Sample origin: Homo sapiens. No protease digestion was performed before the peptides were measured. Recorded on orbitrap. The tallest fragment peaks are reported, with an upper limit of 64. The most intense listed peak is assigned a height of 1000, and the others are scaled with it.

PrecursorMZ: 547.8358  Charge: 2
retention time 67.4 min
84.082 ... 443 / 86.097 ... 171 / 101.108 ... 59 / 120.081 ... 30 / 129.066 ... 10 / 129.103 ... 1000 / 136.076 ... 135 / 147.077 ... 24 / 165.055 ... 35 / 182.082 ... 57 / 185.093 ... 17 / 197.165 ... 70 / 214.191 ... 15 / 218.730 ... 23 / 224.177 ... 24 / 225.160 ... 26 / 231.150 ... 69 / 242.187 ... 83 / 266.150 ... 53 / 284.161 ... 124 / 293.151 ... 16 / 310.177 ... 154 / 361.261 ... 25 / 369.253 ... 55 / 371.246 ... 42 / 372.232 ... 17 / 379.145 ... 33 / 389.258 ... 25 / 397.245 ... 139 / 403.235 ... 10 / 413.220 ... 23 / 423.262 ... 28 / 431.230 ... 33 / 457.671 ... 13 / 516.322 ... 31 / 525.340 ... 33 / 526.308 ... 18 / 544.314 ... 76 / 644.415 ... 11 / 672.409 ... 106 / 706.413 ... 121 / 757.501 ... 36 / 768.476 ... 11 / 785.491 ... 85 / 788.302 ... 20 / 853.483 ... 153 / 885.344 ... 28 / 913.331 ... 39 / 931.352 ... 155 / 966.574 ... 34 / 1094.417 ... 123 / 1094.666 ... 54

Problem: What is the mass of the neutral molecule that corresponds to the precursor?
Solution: From (m/z − 1.00728) × 2 we get 1093.657 Da.

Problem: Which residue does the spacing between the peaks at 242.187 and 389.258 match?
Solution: A difference of 147.071 is observed; it matches phenylalanine (F), residue mass 147.068.

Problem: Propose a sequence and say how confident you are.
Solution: KIFPSVIKY
P(correct): 0.99

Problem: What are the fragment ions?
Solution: 84.082 (imm. K-NH3) | 86.097 (imm. L/I) | 101.108 (a1) | 120.081 (imm. F) | 136.076 (imm. Y) | 182.082 (y1) | 214.191 (a2) | 224.177 (b2-H2O) | 225.160 (b2-NH3) | 242.187 (b2) | 266.150 (internal-PSV-H2O) | 284.161 (internal-PSV) | 293.151 (y2-NH3) | 310.177 (y2) | 361.261 (a3) | 371.246 (b3-H2O) | 372.232 (b3-NH3) | 389.258 (b3) | 397.245 (internal-PSVI) | 423.262 (y3) | 431.230 (internal-FPSV) | 525.340 (internal-PSVIK) | 644.415 (a6) | 672.409 (b6) | 706.413 (y6) | 757.501 (a7) | 768.476 (b7-NH3) | 785.491 (b7) | 853.483 (y7) | 966.574 (y8) | 1094.666 (precursor)

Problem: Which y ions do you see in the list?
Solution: y1, y2, y3, y6, y7 and y8.

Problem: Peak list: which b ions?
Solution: b2, b3, b6 and b7.

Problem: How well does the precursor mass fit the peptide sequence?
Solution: theoretical_mz=547.8341; error=+3.2 ppm.

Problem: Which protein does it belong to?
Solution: E3 ubiquitin-protein ligase UBR1 (UBR1, Q8IWV7), residues 192 to 200.